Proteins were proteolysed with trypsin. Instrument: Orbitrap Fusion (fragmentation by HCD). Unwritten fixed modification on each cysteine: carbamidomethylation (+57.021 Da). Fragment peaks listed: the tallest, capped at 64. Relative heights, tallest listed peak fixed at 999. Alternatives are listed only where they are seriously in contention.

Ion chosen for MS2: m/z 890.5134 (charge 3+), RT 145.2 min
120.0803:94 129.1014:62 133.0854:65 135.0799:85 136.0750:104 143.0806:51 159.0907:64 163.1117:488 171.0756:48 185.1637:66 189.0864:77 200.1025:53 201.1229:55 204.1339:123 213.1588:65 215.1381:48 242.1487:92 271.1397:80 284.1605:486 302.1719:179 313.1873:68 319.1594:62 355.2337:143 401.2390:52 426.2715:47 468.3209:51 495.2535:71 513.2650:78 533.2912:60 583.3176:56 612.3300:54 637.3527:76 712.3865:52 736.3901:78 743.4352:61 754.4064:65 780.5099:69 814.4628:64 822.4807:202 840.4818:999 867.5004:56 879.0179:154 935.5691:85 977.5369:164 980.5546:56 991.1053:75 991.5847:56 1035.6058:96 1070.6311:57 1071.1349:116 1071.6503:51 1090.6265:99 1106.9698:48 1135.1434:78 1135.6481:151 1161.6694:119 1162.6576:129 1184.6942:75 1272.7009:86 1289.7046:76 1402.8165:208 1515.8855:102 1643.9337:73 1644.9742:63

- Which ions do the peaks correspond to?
  204.13 [y2]; 319.16 [y3]; 533.29 [y5]; 743.44 [y7]; 840.48 [y8]; 977.54 [y9]; 1090.63 [y10]; 1161.67 [y11]; 1289.70 [y12]; 1402.82 [y13]; 1515.89 [y14]; 1643.93 [y15]; 822.48 [y15++]; 879.02 [y16++]; 935.57 [y17++]; 1070.63 [y20++]; 1135.14 [y21++]; 1184.69 [y22++]; 189.09 [b2]; 302.17 [b3]; 401.24 [b4]; 129.10 [y1-H2O]; 1272.70 [y12-NH3]; 171.08 [b2-H2O]; 284.16 [b3-H2O]; 583.32 [b6-H2O]; 143.08 [internal AA]; 185.16 [internal IV-CO]; 200.10 [internal AQ]; 213.16 [internal IV]; 215.14 [internal TI]; 242.15 [internal QL]; 271.14 [internal AAQ]; 313.19 [internal AQL]; 355.23 [internal QLL]; 426.27 [internal AQLL]; 468.32 [internal LLQI]; 637.35 [internal PPLTID]; 1071.13 [y20++ 13C]; 1135.65 [y21++ 13C]

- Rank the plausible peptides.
  STIVEAAQLLQILQALHPPLTIDGK (prob. 99%)